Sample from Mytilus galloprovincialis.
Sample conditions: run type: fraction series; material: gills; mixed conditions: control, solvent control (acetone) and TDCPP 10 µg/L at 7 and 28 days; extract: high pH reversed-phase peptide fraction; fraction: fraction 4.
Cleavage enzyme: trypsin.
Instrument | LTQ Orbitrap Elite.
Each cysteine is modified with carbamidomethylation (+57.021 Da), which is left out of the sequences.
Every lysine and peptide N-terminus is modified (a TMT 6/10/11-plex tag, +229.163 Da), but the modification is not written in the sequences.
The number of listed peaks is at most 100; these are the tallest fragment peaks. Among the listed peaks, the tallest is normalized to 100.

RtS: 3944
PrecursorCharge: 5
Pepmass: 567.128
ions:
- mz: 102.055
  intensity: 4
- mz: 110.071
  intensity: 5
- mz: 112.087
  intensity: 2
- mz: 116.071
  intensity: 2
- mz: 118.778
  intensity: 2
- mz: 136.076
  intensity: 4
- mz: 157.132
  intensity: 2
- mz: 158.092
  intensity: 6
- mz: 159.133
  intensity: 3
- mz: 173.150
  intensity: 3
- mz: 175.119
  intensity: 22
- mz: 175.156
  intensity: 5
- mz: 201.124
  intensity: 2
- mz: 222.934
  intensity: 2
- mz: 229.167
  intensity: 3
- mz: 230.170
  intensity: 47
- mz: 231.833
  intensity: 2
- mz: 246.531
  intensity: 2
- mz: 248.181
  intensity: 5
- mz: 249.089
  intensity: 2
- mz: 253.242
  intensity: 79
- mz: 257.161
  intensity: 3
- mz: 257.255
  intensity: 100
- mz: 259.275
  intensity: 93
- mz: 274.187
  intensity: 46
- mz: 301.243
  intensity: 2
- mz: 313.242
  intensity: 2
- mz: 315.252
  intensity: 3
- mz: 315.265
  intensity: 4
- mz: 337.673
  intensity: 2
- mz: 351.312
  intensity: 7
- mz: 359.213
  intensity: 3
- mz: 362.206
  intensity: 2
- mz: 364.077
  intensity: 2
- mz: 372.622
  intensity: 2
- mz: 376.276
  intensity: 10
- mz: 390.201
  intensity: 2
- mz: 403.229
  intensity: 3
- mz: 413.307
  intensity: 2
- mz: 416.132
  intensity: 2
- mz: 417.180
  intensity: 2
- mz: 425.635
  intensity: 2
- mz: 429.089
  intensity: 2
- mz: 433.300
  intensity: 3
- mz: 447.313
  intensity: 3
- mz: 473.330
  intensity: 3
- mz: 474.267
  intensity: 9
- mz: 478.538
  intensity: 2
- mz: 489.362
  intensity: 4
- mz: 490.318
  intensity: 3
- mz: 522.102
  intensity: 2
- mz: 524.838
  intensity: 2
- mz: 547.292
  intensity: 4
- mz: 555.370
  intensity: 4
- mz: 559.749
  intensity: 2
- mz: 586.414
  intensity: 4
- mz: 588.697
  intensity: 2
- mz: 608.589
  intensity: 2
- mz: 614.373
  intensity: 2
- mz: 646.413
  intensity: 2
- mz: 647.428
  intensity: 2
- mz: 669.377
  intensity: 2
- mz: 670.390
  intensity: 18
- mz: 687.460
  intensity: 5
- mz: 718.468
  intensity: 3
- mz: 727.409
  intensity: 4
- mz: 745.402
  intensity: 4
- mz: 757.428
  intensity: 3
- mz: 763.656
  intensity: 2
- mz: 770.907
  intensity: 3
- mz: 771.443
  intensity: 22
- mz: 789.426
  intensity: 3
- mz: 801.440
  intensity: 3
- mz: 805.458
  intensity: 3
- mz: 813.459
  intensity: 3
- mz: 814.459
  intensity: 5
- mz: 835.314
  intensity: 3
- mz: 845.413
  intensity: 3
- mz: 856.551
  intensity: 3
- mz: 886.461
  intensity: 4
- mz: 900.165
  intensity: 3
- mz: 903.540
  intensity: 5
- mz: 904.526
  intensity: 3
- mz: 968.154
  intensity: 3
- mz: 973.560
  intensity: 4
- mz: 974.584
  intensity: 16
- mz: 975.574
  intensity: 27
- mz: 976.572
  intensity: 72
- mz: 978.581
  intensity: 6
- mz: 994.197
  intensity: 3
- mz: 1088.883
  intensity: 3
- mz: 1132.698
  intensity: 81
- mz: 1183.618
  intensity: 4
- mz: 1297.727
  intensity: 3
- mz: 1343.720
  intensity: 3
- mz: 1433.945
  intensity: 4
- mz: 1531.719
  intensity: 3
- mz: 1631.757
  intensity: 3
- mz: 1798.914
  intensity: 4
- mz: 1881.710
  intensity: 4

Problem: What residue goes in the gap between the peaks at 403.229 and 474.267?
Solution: The gap amounts to 71.038; the matching residue is alanine (A) at residue mass 71.037.

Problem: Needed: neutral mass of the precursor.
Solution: With 1.00728 as the proton mass, (m/z − 1.00728) × 5 = 2830.604 Da.

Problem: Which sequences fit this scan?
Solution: ECKPKEEKDTPVAEVR [0.99]

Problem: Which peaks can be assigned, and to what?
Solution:
Imm-E: 102.055
Imm-R-NH3: 112.087
y1-NH3+: 158.092
y1+: 175.119
whole tag: 230.170
y2-NH3+: 257.161
y2+: 274.187
b1+: 359.213
y3+: 403.229
y4+: 474.267
y6+: 670.390
y7+: 771.443
y8+: 886.461
b4+: 973.560

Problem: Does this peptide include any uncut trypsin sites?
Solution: It contains 2, located after K5 and K8.

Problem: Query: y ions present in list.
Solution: y1, y2, y3, y4, y6, y7 and y8.